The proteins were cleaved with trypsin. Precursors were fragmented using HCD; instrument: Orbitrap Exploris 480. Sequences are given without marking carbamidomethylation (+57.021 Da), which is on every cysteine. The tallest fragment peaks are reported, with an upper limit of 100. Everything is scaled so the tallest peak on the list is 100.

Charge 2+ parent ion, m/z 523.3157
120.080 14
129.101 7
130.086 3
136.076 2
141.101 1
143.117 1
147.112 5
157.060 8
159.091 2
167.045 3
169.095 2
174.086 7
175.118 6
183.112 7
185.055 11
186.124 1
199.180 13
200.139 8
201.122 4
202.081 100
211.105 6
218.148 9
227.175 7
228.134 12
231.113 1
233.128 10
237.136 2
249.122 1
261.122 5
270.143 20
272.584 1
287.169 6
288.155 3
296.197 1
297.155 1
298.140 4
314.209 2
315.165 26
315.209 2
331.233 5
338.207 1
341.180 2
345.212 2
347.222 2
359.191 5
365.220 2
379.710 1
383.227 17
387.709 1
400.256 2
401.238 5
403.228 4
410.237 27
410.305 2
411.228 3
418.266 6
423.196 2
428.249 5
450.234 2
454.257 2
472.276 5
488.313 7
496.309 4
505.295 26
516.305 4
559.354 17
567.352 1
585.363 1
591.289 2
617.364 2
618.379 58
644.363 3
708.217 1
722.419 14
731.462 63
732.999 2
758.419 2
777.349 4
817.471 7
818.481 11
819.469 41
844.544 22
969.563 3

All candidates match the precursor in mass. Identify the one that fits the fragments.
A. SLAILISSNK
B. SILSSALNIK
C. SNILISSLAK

Option C, SNILISSLAK.

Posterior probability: 99%
Identified fragments: 129.101: y(1)-H2O | 130.086: y(1)-NH3 | 147.112: y(1) | 174.086: a(2) | 185.055: b(2)-NH3 | 199.180: int(IL-CO) | 200.139: y(2)-H2O | 201.122: y(2)-NH3 | 202.081: b(2) | 218.148: y(2) | 227.175: int(IL) | 228.134: int(NI) | 270.143: int(ISS-H2O) | 287.169: a(3) | 288.155: int(ISS) | 297.155: b(3)-H2O | 298.140: b(3)-NH3 | 314.209: y(3)-NH3 | 315.165: b(3) | 331.233: y(3) | 359.191: int(SSLA) | 400.256: y(4)-H2O | 401.238: y(4)-NH3 | 410.237: b(4)-H2O | 418.266: y(4) | 428.249: b(4) | 505.295: y(5) | 618.379: y(6) | 731.462: y(7) | 844.544: y(8)